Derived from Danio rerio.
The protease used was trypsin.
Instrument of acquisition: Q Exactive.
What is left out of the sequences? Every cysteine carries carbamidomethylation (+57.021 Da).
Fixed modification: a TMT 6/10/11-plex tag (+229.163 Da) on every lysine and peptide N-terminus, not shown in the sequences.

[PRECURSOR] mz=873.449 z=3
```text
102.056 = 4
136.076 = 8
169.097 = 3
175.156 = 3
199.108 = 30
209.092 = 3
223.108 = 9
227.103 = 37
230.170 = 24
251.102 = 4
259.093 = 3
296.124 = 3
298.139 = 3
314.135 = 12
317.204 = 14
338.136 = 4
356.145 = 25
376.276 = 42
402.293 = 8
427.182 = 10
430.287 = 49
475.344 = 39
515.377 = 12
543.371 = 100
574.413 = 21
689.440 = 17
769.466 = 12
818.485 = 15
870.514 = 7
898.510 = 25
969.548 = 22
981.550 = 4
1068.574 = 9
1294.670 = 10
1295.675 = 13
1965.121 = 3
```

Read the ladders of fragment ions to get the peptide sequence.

Converting the precursor at m/z 873.449 (3+) to neutral mass gives 2617.325 Da.

y ions in order from the C-terminus, measured from water plus a proton (19.018):
y1 376.276: +357.258 = K(+229.16)
y2 475.344: +99.068 = V
y3 574.413: +99.069 = V
y4 689.440: +115.027 = D
y5 818.485: +129.045 = E
y6 981.550: +163.065 = Y
y7 1068.574: +87.024 = S
y9 1294.670: +226.096 = possibly E + P (order not shown)
Step from the final y ion to the whole peptide (MH+): 1323.66 = a gap, left open

Beginning at a proton (1.007), read the b ions from the N-terminus:
b1 317.204: +316.197 = S with the terminal +229.16
b2 430.287: +113.083 = L/I
b3 543.371: +113.084 = L/I
b5 769.466: +226.095 = possibly E + P (order not shown)
b6 898.510: +129.044 = E
b7 969.548: +71.038 = A

Across the two ladders, b 969.548 to the complement of y 1294.670: 355.12 = a gap, left open

Sequence with mass gaps: SLL{226.095}EA{355.12}{226.096}SYEDVVK. Each L may be isoleucine.

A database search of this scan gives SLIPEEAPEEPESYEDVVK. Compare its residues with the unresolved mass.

The gap of 226.095 is PE, calculated 226.095.
The gap of 355.12 is PEE, calculated 355.138.
The gap of 226.096 is PE, calculated 226.095.
The whole peptide comes to 2617.342 Da, against 2617.325 measured.

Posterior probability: 99%
Peaks accounted for:
543.371,b3
430.287,b2
376.276,y1
475.344,y2
227.103,internal-PE
199.108,internal-PE-CO
356.145,internal-PEE
898.510,b6
230.170,intact tag
969.548,b7
574.413,y3
689.440,y4
818.485,y5
317.204,b1
1295.675,y9 isotope
769.466,b5
314.135,internal-PES
515.377,a3
1294.670,y9
427.182,internal-PEEA
223.108,internal-SY-CO
1068.574,y7
402.293,a2
136.076,Imm-Y
870.514,a6
981.550,y6
338.136,internal-PEE-H2O
102.056,Imm-E
251.102,internal-SY
259.093,internal-EE
298.139,internal-EAP
296.124,internal-PES-H2O
209.092,internal-PE-H2O
169.097,internal-AP